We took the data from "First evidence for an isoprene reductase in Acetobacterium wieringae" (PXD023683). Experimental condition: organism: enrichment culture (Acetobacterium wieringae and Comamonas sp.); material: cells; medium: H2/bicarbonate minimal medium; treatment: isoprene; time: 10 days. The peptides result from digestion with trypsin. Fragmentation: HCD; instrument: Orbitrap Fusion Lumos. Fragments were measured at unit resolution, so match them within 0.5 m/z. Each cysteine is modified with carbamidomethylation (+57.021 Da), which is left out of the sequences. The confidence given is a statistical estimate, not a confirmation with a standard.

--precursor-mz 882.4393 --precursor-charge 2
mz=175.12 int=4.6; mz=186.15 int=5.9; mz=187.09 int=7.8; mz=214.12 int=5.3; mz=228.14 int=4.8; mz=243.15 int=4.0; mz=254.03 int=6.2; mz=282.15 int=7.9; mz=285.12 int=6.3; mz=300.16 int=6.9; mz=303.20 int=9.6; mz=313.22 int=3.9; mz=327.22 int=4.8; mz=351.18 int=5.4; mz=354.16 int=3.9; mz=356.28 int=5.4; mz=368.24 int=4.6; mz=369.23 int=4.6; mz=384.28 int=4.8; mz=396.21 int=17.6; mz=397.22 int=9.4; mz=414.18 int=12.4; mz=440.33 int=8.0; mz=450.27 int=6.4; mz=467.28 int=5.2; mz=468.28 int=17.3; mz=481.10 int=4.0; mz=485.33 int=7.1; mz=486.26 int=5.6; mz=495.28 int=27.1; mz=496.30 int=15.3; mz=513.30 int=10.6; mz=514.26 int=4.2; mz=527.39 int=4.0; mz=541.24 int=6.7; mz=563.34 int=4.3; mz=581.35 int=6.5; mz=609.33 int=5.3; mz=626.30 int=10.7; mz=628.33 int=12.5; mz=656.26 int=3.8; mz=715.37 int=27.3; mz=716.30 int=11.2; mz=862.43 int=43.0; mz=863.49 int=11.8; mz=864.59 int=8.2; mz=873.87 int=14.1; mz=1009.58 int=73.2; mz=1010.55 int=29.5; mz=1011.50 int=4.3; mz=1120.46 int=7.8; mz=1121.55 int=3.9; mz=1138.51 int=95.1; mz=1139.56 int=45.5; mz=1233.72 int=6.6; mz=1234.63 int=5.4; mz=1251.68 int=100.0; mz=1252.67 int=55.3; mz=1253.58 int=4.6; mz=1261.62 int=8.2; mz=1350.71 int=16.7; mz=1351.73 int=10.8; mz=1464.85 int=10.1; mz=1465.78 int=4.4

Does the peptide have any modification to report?
No, nothing to report.

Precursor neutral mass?
(m/z − 1.00728) × 2 = 1762.864 Da.

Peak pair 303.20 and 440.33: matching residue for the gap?
The residue matching the gap of 137.13 is histidine (H), residue mass 137.06.

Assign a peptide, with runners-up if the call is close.
EGLNVLEFFSSTHGAR
Confidence in the match: almost certain, 99%

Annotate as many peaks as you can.
175.12 (y1); 187.09 (b2); 228.14 (y2-H2O); 282.15 (b3-H2O); 285.12 (y3-H2O); 300.16 (b3); 303.20 (y3); 396.21 (b4-H2O); 414.18 (b4); 440.33 (y4); 485.33 (a5); 495.28 (b5-H2O); 513.30 (b5); 514.26 (b5 iso1); 541.24 (y5); 609.33 (b6-NH3); 626.30 (b6 or y11++); 628.33 (y6); 715.37 (y7); 716.30 (y7 iso1); 862.43 (y8); 863.49 (y8 iso1); 1009.58 (y9); 1010.55 (y9 iso1); 1120.46 (y10-H2O); 1138.51 (y10); 1139.56 (y10 iso1); 1233.72 (y11-H2O); 1251.68 (y11); 1252.67 (y11 iso1); 1350.71 (y12); 1351.73 (y12 iso1); 1464.85 (y13); 1465.78 (y13 iso1)

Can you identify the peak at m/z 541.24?
At m/z 541.24 the ion is y5, which denotes the last 5 residues (THGAR), charge 1+.